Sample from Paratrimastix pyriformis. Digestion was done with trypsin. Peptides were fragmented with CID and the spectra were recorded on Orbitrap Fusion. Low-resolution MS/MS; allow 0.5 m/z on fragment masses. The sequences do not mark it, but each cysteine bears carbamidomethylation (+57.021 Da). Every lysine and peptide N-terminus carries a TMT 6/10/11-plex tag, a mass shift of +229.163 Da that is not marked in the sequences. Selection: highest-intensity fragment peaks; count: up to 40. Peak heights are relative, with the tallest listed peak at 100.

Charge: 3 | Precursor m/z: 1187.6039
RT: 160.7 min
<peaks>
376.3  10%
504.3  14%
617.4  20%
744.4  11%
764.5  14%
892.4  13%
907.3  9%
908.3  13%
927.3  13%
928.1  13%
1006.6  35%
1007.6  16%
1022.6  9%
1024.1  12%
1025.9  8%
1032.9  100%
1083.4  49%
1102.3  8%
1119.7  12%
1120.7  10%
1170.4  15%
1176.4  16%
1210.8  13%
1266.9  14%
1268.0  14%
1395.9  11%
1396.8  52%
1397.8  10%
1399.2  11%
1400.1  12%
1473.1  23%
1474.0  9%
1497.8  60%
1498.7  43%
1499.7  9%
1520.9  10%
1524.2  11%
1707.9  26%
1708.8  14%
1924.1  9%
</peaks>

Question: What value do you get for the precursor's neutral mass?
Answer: The value is 3559.790 Da, the product of (m/z − 1.00728) and 3.

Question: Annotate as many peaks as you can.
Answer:
376.3,y1 +K
504.3,y2 +Q
617.4,y3 +L
764.5,y4 +F
892.4,y5 +Q
1006.6,y6 +N
1119.7,y7 +L
1266.9,y8 +F
1395.9,y9 +E
1032.9,y15(2+)
1176.4,y18(2+) +GET
744.4,b6
1022.6,b8 +YD
1396.8,b12
1497.8,b13 +T
1707.9,b15 +PI
1399.2,b24(2+)
1473.1,b25(2+) +F
1083.4,y16(2+) or b19(2+)
1210.8,b10 or y19-18(2+)
1007.6,y6+i
1120.7,y7+i
1397.8,b12+i
1498.7,b13+i
1708.8,b15+i

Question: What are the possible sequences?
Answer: AAPAGFYDTSGETPITNDQEFLNQFLQK (very high)